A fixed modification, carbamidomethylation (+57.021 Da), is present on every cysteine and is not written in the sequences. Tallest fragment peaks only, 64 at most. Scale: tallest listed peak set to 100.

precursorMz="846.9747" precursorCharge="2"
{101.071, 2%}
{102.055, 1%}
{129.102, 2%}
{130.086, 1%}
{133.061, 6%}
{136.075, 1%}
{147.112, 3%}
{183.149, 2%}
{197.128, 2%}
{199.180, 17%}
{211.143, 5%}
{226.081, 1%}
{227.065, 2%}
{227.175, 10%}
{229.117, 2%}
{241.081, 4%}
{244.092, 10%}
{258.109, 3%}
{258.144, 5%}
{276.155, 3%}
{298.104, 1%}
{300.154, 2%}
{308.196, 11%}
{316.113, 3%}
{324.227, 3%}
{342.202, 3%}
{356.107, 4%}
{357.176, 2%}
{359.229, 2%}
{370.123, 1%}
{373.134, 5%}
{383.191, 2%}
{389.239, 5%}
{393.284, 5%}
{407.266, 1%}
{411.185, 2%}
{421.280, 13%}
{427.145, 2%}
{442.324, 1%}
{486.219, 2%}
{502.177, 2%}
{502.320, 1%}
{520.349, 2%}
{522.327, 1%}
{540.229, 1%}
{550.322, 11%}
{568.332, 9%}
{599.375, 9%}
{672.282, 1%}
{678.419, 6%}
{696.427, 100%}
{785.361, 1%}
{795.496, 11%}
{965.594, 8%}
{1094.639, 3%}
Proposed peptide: LLDQEEGIVPPLIEK
Estimated confidence: 0.99
PTMs: none
Calculated monoisotopic mass: 1691.9346 Da
Intensity explained: 85%
Source protein: Chaperone protein ClpB (clpB, A0AA87TF51)
Residues whose order the peaks leave open: Q4-E5
Annotated peaks:
| m/z | ion |
|---|---|
| 147.112 | y1 |
| 276.155 | y2 |
| 389.239 | y3 |
| 502.320 | y4 |
| 599.375 | y5 |
| 696.427 | y6 |
| 795.496 | y7 |
| 965.594 | y9 |
| 1094.639 | y10 |
| 227.175 | b2 |
| 342.202 | b3 |
| 785.361 | b7 |
| 129.102 | y1-H2O |
| 130.086 | y1-NH3 |
| 258.144 | y2-H2O |
| 678.419 | y6-H2O |
| 199.180 | a2 |
| 183.149 | int(PL-CO) |
| 197.128 | int(VP) |
| 211.143 | int(PL) |
| 229.117 | int(LD) |
| 244.092 | int(DQ) |
| 258.109 | int(QE) |
| 298.104 | int(EEG-H2O) |
| 300.154 | int(EGI) |
| 308.196 | int(PPL) |
| 316.113 | int(EEG) |
| 324.227 | int(PLI) |
| 357.176 | int(LDQ) |
| 373.134 | int(DQE) |
| 407.266 | int(IVPP) |
| 421.280 | int(PPLI) |
| 486.219 | int(LDQE) |
| 502.177 | int(DQEE) |
| 550.322 | int(PPLIE) |
| 101.071 | Imm-Q |
| 102.055 | Imm-E |

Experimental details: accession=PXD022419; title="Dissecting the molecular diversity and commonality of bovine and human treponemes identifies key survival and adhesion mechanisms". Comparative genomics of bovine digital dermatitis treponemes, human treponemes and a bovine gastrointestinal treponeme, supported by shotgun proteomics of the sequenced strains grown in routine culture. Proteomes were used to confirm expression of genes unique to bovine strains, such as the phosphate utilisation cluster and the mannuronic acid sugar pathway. Sample conditions: material: cell pellet. The peptides result from digestion with trypsin. Data were collected on Q Exactive.